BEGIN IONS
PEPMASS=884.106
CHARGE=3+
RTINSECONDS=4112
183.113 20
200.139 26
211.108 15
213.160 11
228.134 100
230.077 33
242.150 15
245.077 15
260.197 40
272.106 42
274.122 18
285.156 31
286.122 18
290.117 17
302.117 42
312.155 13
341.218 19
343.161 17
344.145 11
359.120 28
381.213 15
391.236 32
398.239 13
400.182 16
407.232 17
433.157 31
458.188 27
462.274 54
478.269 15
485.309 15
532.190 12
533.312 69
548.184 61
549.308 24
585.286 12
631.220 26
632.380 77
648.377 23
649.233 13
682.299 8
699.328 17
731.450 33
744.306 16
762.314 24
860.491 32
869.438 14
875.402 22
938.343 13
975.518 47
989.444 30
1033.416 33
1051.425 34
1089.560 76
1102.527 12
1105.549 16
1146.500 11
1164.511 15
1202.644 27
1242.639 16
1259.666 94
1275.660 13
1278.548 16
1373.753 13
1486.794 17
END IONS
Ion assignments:
y2: 260.197
y3: 391.236
y4: 462.274
y5: 533.312
y6: 632.380
y7: 731.450
y8: 860.491
y9: 975.518
y10: 1089.560
y11: 1202.644
y12: 1259.666
y14: 1486.794
b3: 290.117
b9: 938.343
b10: 1051.425
b11: 1164.511
b12: 1278.548
y12-NH3: 1242.639
b3-H2O: 272.106
b10-H2O: 1033.416
b11-H2O: 1146.500
int LN-CO: 200.139
int LN: 228.134
int ND: 230.077
int VAA: 242.150
int DE: 245.077
int AAM: 274.122
int NLG: 285.156
int MPG: 286.122
int ILN: 341.218
int LND: 343.161
int DEV: 344.145
int NDE: 359.120
int LNLG: 398.239
int GLND: 400.182
int PGMM[Oxidation]: 433.157
int NDEV: 458.188
int PGMM[Oxidation]D: 548.184
int PGMM[Oxidation]DT: 649.233
Candidates:
  ASMPGMM[Oxidation]DTILNLGLNDEVVAAMIK - 55%
  ASMPGM[Oxidation]MDTILNLGLNDEVVAAMIK - 45%
Measured neutral mass: 2649.296 Da

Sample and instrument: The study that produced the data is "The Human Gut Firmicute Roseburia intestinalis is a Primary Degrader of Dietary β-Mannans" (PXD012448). The sample was taken from Roseburia intestinalis L1-82. Sample details: strain: L1-82; genome: PRJNA30005; medium: YCFA with 0.5% acetylated galactoglucomannan; time: mid-exponential phase. The peptides come from proteins digested with trypsin. Fragment spectra were generated by HCD and measured on Q Exactive.